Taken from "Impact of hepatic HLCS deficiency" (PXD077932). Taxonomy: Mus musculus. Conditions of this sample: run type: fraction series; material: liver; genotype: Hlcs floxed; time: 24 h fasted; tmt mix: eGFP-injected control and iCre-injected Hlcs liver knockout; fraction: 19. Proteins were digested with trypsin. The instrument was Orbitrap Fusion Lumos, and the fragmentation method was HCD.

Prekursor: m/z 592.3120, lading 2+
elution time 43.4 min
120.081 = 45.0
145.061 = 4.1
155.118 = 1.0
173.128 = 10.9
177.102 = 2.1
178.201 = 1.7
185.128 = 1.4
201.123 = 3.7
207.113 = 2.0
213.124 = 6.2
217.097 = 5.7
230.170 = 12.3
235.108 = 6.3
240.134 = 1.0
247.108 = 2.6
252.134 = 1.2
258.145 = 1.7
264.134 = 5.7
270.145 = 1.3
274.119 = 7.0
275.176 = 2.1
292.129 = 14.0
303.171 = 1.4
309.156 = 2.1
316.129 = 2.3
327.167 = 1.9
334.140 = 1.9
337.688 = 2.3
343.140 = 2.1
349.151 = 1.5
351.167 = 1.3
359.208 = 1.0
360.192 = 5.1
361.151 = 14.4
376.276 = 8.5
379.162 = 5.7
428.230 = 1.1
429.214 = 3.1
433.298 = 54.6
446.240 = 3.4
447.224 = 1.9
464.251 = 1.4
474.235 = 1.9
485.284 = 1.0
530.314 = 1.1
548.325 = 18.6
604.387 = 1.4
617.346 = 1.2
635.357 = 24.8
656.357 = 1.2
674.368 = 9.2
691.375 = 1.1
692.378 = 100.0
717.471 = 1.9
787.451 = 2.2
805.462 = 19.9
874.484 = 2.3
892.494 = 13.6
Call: SGFSLGSDGK(tmt)
How sure: high
PTMs: a TMT 6/10/11-plex tag on K10; Formula: C48[13C]4H83N12[15N]O18; Mass error: +0.9 ppm; Cleavages seen: 8 of 9; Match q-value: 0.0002; Source protein: Prolow-density lipoprotein receptor-related protein 1 (Lrp1, Q91ZX7); Measured neutral mass: 1182.609 Da; Residues whose order the peaks leave open: S1-G2
Labelled peaks: y5 692.38, y2 433.30, F immonium 120.08, y4 635.36, y6 805.46, y3 548.33, b4-H2O 361.15, b3 292.13, y7 892.49, intact tag 230.17, int. SL-CO 173.13, y5-H2O 674.37, y1 376.28, b3-H2O 274.12, int. FS 235.11, int. FS-H2O 217.10, b4 379.16, a3 264.13, b2 145.06, int. SL 201.12, y7-H2O 874.48, y5-H2O^2+ 337.69, y6-H2O 787.45, int. FS-CO 207.11, b5-H2O 474.24, int. SLG 258.15, a4 351.17, y4-H2O 617.35, y3-H2O 530.31, int. SLG-H2O 240.13